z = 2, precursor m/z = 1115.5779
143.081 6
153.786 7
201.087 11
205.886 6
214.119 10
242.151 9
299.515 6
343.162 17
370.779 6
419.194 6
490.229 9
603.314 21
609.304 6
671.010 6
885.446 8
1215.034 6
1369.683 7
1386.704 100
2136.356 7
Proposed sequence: unidentified

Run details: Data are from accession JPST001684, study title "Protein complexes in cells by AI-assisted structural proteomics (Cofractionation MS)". Sample origin: Bacillus subtilis subsp. subtilis str. 168. Conditions of this sample: strain: 168. enzyme=trypsin. Mass spectrometer: Q Exactive.